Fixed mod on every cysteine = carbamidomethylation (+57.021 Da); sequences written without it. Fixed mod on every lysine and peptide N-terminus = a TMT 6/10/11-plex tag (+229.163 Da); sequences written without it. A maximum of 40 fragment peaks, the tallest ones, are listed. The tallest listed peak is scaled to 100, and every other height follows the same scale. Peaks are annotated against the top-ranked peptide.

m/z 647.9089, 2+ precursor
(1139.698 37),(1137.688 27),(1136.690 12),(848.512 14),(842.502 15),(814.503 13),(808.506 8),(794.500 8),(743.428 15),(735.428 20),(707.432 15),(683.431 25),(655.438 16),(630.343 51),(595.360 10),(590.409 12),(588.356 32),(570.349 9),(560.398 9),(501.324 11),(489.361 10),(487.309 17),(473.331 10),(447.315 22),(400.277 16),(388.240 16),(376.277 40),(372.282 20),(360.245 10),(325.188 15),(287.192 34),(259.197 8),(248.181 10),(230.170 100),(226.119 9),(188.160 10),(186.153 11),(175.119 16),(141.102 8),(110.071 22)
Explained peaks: 376.277: y1 +K | 447.315: y2 +A | 560.398: y3 +I | 794.500: y5 +SF | 287.192: b1 +G | 388.240: b2 +T | 501.324: b3 +L | 588.356: b4 +S | 735.428: b5 +F | 848.512: b6 +I | 570.349: b4-H2O | 259.197: a1 | 360.245: a2 | 473.331: a3 | 707.432: a5 | 230.170: cleaved tag
Proposed sequence: GTLSFIAK
Confidence: secure
Elemental formula: C55[13C]8H105N11[15N]2O15 | Error: -2.3 ppm | Share of listed intensity explained: 47% | Protein match: AP-3 complex subunit delta-1 (AP3D1, O14617) | Location: 1019-1026 | Taxon: Homo sapiens | Residues the ladder does not order: none

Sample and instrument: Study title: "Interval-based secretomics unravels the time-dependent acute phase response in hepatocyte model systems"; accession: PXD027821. Source species: Homo sapiens. Experimental condition: material: secretome (cell culture supernatant). The proteins underwent trypsin digestion. Measurements were performed with Q Exactive as the instrument.